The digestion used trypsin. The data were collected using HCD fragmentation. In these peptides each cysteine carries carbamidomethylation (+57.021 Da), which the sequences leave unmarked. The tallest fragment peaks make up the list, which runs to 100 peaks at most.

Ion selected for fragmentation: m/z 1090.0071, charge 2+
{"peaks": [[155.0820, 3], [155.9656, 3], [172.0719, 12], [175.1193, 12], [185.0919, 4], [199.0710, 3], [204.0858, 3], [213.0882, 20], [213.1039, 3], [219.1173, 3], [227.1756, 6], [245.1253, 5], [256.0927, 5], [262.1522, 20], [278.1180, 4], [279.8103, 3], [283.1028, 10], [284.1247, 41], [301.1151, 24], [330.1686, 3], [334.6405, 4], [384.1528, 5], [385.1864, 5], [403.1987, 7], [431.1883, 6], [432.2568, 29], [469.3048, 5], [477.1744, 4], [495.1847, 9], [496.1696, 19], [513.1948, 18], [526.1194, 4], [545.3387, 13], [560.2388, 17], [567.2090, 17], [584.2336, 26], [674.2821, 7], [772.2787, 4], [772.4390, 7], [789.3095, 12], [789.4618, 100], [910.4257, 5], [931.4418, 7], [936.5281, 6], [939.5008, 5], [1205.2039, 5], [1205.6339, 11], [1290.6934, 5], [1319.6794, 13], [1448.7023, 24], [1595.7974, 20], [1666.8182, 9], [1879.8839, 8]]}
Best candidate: [+42.0106]-SGNPDAFENDPGFPFLGISR (99%)
PTMs: acetylation on the N-terminus
Chemical formula: C98H139N25O32
Calculated monoisotopic mass: 2178.0018 Da
Error: -1.0 ppm
Explained intensity: 81%
Measured neutral mass: 2178.000 Da
Annotated peaks:
789.4618 y7
284.1247 internal PDA
432.2568 y4
584.2336 b6
301.1151 b3
1448.7023 y13
213.0882 internal PD
262.1522 y2
1595.7974 y14
496.1696 b5-NH3
513.1948 b5
567.2090 b6-NH3
560.2388 internal PDAFE
545.3387 y5
1319.6794 y12
175.1193 y1
172.0719 internal GN
1205.6339 y11
283.1028 b3-H2O
495.1847 b5-H2O
1666.8182 y15
674.2821 internal PDAFEN
772.4390 y7-NH3
931.4418 y17-NH3++
936.5281 y8
245.1253 y2-NH3
384.1528 internal GNPD
185.0919 internal PD-CO
155.0820 internal PG